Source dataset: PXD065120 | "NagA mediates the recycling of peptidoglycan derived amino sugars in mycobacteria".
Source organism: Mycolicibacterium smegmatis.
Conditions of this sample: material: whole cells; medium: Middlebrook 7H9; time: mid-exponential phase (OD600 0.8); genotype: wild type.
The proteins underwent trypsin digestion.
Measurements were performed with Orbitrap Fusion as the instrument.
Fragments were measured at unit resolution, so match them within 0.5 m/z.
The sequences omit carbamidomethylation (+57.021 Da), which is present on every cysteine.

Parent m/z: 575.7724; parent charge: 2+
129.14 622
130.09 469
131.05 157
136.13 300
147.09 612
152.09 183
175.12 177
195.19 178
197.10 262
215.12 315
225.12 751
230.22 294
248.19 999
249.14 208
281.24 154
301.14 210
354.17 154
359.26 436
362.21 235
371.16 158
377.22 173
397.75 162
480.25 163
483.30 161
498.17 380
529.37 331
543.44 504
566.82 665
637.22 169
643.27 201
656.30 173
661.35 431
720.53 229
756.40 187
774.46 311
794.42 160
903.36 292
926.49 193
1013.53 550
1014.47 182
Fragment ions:
y1-18	129.14
immonium Y	136.13
y1	147.09
a2	197.10
b2	225.12
y2-18	230.22
y2	248.19
y3-18	359.26
y3	377.22
b5-18	480.25
b5	498.17
parent-18^2+	566.82
b6-18	643.27
b6	661.35
b7-18	756.40
b7	774.46
b8	903.36
y8	926.49
y9	1013.53
y9 isotope	1014.47
Peptide call: HSASDYLETK
P(correct): 99%
Formula: C49H75N13O19 | Bond coverage: 7 of 9 | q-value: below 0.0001